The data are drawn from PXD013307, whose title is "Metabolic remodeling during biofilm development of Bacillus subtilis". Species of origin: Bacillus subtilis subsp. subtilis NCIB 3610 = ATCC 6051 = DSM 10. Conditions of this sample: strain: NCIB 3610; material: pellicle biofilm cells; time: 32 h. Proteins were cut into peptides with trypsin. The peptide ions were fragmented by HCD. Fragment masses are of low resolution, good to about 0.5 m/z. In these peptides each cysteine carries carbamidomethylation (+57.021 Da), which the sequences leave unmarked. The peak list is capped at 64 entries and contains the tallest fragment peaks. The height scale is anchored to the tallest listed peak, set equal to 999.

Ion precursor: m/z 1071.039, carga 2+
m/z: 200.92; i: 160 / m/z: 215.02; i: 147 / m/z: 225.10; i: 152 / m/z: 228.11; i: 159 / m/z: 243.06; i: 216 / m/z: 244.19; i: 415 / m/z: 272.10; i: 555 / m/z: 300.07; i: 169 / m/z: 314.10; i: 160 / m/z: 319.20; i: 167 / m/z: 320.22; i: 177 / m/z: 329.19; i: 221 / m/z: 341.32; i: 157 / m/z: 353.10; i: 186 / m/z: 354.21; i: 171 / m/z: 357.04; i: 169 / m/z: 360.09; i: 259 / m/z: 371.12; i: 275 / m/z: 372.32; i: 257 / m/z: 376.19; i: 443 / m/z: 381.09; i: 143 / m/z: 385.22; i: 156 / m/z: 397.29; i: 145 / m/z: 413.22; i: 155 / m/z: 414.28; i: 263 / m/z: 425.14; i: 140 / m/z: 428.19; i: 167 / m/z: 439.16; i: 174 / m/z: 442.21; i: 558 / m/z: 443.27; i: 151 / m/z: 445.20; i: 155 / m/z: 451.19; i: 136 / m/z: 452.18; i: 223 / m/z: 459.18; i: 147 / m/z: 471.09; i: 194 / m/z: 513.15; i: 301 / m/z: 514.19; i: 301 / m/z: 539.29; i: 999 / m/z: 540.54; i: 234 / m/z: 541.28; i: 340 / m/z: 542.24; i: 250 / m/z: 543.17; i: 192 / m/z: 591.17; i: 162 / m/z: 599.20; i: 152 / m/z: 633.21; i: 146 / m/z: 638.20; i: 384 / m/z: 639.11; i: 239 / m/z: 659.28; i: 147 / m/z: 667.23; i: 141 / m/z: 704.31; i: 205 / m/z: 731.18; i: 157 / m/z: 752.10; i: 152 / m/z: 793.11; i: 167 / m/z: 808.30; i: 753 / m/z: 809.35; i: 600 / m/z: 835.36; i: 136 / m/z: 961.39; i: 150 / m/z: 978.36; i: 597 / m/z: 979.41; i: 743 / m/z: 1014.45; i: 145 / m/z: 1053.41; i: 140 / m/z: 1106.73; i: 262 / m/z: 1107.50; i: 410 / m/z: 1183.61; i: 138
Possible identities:
#1 AAELGVYMAEQGIGLVYGGSR - 0.99
Theoretical neutral mass: 2140.0623 Da
Intensity explained: 38%
Bonds covered: 12 of 20
Protein's organism: Bacillus subtilis
Measured neutral mass: 2140.063 Da
Order taken from the database: A1-E3, A9-Q11, G12-I13, G14-L15, G19-R21
Ion assignments: 244.19 a(3), 272.10 b(3), 319.20 y(3), 376.19 y(4), 385.22 b(4), 414.28 a(5), 442.21 b(5), 443.27 b(5) isotope, 539.29 y(5), 541.28 b(6), 638.20 y(6), 704.31 b(7), 808.30 y(8), 835.36 b(8), 978.36 y(10)